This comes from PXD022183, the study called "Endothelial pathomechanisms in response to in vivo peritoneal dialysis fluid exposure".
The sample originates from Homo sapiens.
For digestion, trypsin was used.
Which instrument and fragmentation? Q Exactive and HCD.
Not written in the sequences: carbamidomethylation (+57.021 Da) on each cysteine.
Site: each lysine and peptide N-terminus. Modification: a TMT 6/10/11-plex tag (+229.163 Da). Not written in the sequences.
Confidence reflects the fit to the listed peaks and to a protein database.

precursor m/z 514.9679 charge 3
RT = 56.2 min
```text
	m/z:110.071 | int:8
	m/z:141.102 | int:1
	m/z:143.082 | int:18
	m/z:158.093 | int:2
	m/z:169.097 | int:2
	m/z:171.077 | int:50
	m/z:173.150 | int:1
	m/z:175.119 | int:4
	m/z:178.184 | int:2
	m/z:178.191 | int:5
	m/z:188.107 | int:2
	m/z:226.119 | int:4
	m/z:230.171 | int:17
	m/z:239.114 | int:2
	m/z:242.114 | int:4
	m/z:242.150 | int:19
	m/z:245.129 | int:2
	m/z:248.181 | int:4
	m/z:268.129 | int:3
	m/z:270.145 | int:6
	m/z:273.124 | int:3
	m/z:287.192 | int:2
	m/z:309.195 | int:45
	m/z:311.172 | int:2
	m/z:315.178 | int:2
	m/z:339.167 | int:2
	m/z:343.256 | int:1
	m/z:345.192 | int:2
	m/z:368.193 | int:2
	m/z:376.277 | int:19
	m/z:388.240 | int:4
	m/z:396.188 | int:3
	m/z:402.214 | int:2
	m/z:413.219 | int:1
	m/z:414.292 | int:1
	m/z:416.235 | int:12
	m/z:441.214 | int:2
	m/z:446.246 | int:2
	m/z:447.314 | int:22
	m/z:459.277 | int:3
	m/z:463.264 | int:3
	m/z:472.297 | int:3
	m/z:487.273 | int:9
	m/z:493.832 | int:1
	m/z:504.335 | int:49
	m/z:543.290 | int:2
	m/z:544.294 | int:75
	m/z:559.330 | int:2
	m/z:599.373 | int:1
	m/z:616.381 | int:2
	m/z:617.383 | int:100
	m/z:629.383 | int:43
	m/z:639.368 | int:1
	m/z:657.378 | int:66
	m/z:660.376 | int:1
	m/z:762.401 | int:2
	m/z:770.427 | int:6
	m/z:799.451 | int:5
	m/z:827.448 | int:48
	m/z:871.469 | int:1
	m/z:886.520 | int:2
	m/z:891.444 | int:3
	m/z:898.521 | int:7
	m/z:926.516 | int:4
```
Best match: GEAGIP(+15.99)GVP(+15.99)GAK (0.90)
Bond coverage: 11 of 11 | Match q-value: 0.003 | Taxon: Homo sapiens | Residues whose order the peaks leave open: none
Annotation: y1 at 376.28; y2 at 447.31; y3 at 504.34; y4 at 617.38; y4++ at 309.20; y7 at 886.52; b1 at 287.19; b2 at 416.24; b3 at 487.27; b4 at 544.29; b5 at 657.38; b6 at 770.43; b7 at 827.45; b8 at 926.52; y4-H2O at 599.37; b5-H2O at 639.37; a2 at 388.24; a3 at 459.28; a5 at 629.38; a7 at 799.45; a8 at 898.52; internal P(+15.99)G-CO at 143.08; internal P(+15.99)G at 171.08; internal P(+15.99)GA at 242.11; internal AGI at 242.15; internal P(+15.99)GV at 270.15; tag ion at 230.17